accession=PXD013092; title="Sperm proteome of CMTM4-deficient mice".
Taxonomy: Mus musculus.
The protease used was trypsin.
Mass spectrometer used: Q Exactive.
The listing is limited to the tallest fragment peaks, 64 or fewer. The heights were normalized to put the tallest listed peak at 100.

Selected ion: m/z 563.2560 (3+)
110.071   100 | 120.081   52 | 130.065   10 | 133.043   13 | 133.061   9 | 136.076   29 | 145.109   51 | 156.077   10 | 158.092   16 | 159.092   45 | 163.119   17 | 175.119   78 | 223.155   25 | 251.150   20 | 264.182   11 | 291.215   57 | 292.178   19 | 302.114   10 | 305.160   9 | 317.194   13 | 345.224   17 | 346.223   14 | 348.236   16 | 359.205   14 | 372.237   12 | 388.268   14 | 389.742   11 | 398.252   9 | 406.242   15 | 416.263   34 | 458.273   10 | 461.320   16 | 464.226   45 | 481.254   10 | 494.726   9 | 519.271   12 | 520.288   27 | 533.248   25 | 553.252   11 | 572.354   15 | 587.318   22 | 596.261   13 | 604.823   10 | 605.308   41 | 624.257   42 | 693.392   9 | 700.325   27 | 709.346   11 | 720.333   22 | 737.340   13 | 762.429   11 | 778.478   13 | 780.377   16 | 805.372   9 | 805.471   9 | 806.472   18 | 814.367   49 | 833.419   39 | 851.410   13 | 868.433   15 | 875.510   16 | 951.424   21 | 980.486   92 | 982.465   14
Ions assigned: 110.07 [imm. H]; 175.12 [y1]; 120.08 [imm. F]; 145.11 [intact tag]; 814.37 [y6]; 464.23 [b3]; 624.26 [b4]; 700.33 [y5]; 951.42 [y7]; 292.18 [b1]; 158.09 [y1-NH3]; 133.04 [imm. C(cam)]; 737.34 [b5]; 596.26 [a4]; 553.25 [y4]; 709.35 [a5]; 264.18 [a1]; 494.73 [b7(2+)]; 305.16 [y2-NH3]
Top candidate: [+144.1021]-FGN[+0.9840]C[+57.0215]IHNFC[+57.0215]AFR
Reliability: almost certain, 98%
Mods: an iTRAQ 4-plex tag on the N-terminus, deamidation on N3, carbamidomethylation on C4 and carbamidomethylation on C9
Mass error: -3.3 ppm
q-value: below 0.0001
Species: Mus musculus
Residues the ladder does not order: G2-N3, C9-F11